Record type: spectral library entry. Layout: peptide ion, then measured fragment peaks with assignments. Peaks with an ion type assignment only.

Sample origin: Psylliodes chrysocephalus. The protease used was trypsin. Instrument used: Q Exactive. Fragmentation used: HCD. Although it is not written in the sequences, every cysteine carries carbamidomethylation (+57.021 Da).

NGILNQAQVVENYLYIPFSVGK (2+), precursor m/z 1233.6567
172.0716 5 b2
204.1344 6 y2
228.1349 2 LN internal
243.1091 3 NQ internal
245.1292 2 PF internal
257.1608 3 a3
285.1559 18 b3
303.2027 5 y3
314.1485 5 NQA internal
332.1603 4 PFS internal
356.1930 3 LNQ internal
390.2354 8 y4
398.2394 4 b4
427.2300 3 LNQA internal
431.2308 3 PFSV internal
495.2561 3 b5-NH3
512.2834 3 b5
537.3094 3 y5
616.3482 4 y6-H2O
623.3157 6 b6-NH3
634.3564 100 y6
640.3412 5 b6
694.3539 7 b7-NH3
711.3811 4 b7
747.4422 15 y7
822.4118 3 b8-NH3
839.4369 3 b8
910.5053 9 y8
921.4835 5 b9-NH3
938.5079 5 b9
1023.5889 5 y9
1037.5718 3 b10
1186.6469 3 y10
1300.7007 4 y11
1429.7366 7 y12
1443.7255 2 b13
1528.8062 9 y13
1627.8757 5 y14
1738.9177 2 y15-NH3
1755.9435 3 y15
1826.9785 3 y16
Probability correct: 0.99